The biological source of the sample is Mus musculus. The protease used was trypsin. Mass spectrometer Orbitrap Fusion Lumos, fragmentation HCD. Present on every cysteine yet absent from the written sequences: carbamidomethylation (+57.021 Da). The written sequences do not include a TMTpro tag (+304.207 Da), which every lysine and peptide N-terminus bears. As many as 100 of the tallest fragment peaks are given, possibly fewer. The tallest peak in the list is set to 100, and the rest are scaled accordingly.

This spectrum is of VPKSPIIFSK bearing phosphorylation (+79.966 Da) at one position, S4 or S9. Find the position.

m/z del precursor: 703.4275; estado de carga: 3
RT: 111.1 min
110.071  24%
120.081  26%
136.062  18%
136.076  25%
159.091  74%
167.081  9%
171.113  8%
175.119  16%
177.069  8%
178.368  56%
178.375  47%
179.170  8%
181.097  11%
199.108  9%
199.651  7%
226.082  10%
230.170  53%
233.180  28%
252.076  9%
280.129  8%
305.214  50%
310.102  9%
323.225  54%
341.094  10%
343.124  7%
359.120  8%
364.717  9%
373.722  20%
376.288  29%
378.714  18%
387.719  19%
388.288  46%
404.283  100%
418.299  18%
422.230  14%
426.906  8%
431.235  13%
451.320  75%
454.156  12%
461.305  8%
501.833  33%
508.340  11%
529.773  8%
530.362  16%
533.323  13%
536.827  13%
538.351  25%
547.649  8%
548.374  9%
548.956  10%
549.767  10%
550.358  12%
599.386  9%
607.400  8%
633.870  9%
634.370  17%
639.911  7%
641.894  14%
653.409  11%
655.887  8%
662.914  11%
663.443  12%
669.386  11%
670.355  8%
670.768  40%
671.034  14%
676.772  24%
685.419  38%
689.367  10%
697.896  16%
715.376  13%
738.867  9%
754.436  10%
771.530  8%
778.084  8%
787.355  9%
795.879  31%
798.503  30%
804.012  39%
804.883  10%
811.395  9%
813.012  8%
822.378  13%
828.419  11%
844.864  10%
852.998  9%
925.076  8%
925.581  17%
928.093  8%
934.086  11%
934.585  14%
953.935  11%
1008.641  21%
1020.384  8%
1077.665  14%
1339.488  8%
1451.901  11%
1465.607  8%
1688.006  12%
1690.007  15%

Site = S4; peptide = VPKS[+79.9663]PIIFSK. Modification at S4 explains y2 at 538.351, y3 at 685.419 and y4 at 798.503; modification at S9 does not.

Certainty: 0.99
Ion assignments: [(404.283, "b1"), (451.320, "y1"), (305.214, "intact tag"), (670.768, "prec-H3PO4+++"), (804.012, "y9-H3PO4++"), (685.419, "y3"), (501.833, "b4-H3PO4++"), (798.503, "y4"), (376.288, "a1"), (120.081, "Imm-F"), (538.351, "y2"), (1008.641, "y6"), (1077.665, "y7-H3PO4"), (663.443, "b7-H3PO4++"), (550.358, "b5-H3PO4++"), (852.998, "y9++"), (655.887, "b6++")]